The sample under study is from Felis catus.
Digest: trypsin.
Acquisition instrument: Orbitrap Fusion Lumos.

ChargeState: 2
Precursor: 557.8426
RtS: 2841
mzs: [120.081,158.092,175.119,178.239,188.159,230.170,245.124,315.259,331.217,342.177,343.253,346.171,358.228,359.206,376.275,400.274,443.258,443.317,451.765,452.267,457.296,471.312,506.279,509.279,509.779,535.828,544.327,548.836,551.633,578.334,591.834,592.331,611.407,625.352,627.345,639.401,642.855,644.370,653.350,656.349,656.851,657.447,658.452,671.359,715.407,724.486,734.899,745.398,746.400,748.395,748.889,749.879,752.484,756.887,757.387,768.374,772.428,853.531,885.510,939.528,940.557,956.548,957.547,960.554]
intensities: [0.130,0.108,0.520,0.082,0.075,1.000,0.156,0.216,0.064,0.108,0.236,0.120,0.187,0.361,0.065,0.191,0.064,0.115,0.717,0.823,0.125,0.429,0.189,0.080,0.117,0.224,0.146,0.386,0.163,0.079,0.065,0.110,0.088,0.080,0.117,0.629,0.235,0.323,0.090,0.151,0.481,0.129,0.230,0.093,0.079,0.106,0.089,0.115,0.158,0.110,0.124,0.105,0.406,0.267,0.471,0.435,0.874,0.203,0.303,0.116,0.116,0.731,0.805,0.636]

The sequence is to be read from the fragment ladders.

For precursor m/z 557.8426 and charge 2+: neutral mass 1113.671 Da.

The y ions, taken from the C-terminus, build up from water plus a proton (19.018):
y1 175.119: +156.101 = R
y 644.370: +469.251 = residues not identified by this step
y 715.407: +71.037 = A
y 772.428: +57.021 = G
Final y -> MH+: 342.25 = L/I with the terminal +229.16

b-ion ladder, read starting at the N-terminus, from a single proton (1.007):
b1 343.253: +342.246 = L/I with the terminal +229.16
b2 400.274: +57.021 = G
b3 471.312: +71.038 = A
b5 639.401: +168.089 = tentatively A + P, order unknown
b6 752.484: +113.083 = L/I
b7 853.531: +101.047 = T
b8 940.557: +87.026 = S
Mass difference, last b ion to MH+ minus H2O: 156.11 = R

Together the steps give (tmt)-LGA<168.089>LTSR, with each open stretch written as its mass. I and L are not distinguished.

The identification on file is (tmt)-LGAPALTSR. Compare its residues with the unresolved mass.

The gap of 168.089 is PA, calculated 168.090.
Whole peptide: calculated 1113.671 Da, measured 1113.671.

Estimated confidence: confident, 99%
Marked peaks: 175.119 -> y1, 644.370 -> y6, 715.407 -> y7, 772.428 -> y8, 343.253 -> b1, 400.274 -> b2, 471.312 -> b3, 639.401 -> b5, 752.484 -> b6, 853.531 -> b7, 940.557 -> b8, 158.092 -> y1-17, 245.124 -> y2-17, 346.171 -> y3-17, 627.345 -> y6-17, 315.259 -> a1, 443.317 -> a3, 611.407 -> a5, 724.486 -> a6, 548.836 -> precursor-18(2+), 230.170 -> whole tag